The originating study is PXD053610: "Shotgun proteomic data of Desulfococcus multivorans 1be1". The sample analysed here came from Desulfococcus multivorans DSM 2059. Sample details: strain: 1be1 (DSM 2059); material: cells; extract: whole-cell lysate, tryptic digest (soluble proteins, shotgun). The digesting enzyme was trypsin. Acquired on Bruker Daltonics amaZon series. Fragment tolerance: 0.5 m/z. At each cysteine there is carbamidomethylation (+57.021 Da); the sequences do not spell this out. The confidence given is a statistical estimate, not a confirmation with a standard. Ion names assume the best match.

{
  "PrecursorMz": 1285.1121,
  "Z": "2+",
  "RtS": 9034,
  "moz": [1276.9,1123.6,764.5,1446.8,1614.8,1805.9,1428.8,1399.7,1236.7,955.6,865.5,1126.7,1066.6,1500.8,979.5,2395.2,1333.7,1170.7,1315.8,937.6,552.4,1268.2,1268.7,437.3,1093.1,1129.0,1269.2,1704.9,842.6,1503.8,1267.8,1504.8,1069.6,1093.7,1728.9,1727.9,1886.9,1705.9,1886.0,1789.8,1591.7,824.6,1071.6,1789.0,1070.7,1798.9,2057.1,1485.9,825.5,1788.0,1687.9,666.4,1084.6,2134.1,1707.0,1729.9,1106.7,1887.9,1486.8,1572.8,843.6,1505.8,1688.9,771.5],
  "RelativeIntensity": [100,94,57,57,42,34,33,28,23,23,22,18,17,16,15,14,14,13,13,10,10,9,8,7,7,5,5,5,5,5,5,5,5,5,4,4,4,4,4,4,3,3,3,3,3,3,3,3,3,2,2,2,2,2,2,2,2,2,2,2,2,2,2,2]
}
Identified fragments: y3 (437.3) | y4 (552.4) | b8-H2O (666.4) | y6 (764.5) | b9 (771.5) | b10-H2O (824.6) | b10 (842.6) | b10 iso1 (843.6) | y7 (865.5) | b11-H2O (937.6) | b11 (955.6) | y8 (979.5) | y9 (1066.6) | b12 (1069.6) | b12 iso1 (1070.7) | y10-NH3 (1106.7) | y10 (1123.6) | b13 (1170.7) | y11 (1236.7) | b14-H2O (1315.8) | b14 (1333.7) | y12 (1399.7) | b15-H2O (1428.8) | b15 (1446.8) | b16-H2O (1485.9) | y13 (1500.8) | b16 (1503.8) | b16 iso1 (1504.8) | b17-H2O (1572.8) | y14 (1614.8) | b18-NH3 (1687.9) | b18-NH3 iso1 (1688.9) | b18 (1704.9) | b18 iso1 (1705.9) | y15 (1727.9) | y15 iso1 (1728.9) | b19-H2O (1788.0) | b19-NH3 (1789.0) | b19-NH3 iso1 (1789.8) | y16 (1798.9) | b19 (1805.9) | b24 (2395.2)
Best candidate: SGAVAQGLSAINTYIGSNTPDDYVR, 99%
Modifications: none; Intensity explained: 76%; Protein match: Adenylylsulfate reductase, alpha subunit (dsmv_0618, S7UU91); Position in protein: 62-86; Residues whose order the peaks leave open: S1-S9, P20-D21, Y23-V24